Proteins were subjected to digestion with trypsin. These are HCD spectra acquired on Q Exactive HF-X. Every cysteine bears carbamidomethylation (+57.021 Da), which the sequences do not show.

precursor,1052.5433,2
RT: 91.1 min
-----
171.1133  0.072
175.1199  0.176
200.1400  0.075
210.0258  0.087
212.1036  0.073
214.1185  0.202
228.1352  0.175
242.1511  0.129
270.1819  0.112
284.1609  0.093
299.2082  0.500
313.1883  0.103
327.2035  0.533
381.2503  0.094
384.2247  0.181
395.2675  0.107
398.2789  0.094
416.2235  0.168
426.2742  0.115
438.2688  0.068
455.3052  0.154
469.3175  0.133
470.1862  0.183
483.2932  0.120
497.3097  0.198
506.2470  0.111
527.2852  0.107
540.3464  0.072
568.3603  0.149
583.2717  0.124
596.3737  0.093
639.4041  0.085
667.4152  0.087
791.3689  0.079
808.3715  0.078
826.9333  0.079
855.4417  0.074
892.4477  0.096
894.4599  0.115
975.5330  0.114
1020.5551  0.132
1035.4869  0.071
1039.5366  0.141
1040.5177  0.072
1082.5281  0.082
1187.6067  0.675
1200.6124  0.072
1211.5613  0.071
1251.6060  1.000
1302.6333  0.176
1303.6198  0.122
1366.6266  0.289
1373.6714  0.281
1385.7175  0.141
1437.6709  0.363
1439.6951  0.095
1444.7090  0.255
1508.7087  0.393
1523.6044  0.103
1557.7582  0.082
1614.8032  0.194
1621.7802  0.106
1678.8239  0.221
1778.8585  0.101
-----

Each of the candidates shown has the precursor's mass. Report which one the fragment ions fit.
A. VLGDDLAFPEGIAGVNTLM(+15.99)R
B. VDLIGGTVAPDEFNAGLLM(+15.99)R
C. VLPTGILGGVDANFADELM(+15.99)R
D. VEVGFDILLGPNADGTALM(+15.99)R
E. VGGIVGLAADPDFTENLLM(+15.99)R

Answer: E
Matches among the b and y ions: 2 for A, 1 for B, 1 for C, 1 for D and 15 for E.

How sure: confident, 99%
Explained peaks: y(1) = 175.1199, y(7) = 892.4477, y(8) = 1039.5366, y(10) = 1251.6060, y(11) = 1366.6266, y(12) = 1437.6709, y(13) = 1508.7087, y(14) = 1621.7802, y(15) = 1678.8239, b(3) = 214.1185, b(4) = 327.2035, b(5) = 426.2742, b(6) = 483.2932, b(7) = 596.3737, b(8) = 667.4152, y(8)-CH4SO = 975.5330, y(10)-CH4SO = 1187.6067, y(11)-CH4SO = 1302.6333, y(12)-CH4SO = 1373.6714, y(13)-CH4SO = 1444.7090, a(4) = 299.2082, a(5) = 398.2789, int. GGI = 228.1352, int. GLA = 242.1511, int. GIV = 270.1819, int. GLAA = 313.1883